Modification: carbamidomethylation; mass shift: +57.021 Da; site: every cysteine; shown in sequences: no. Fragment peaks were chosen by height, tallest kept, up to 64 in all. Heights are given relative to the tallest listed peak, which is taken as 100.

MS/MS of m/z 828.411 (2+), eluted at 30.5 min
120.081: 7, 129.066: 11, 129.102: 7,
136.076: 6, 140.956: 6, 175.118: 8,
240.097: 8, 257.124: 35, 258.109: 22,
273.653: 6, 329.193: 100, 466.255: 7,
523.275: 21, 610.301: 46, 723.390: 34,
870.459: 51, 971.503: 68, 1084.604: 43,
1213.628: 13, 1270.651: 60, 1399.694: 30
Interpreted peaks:
ion	m/z
y(3)	329.193
y(9)	971.503
y(12)	1270.651
y(8)	870.459
y(6)	610.301
b(3)	257.124
y(7)	723.390
y(13)	1399.694
int(QE)	258.109
y(5)	523.275
y(11)	1213.628
b(2)	129.066
y(1)	175.118
b(3)-NH3	240.097
y(4)	466.255
Imm-F	120.081
Putative IDs: {"GAQEGELTFISGHPGR": "99%"}
Modifications: none; Bond coverage: 12 of 15; Organism: Myxococcus xanthus; Precursor neutral mass: 1654.807 Da; Residues the ladder does not order: G1-A2, E6-L7, P14-G15

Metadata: Species of origin: Myxococcus xanthus DK 1622. The sample: strain: DK1622 derivative. Proteins were subjected to digestion with trypsin. Run on Q Exactive.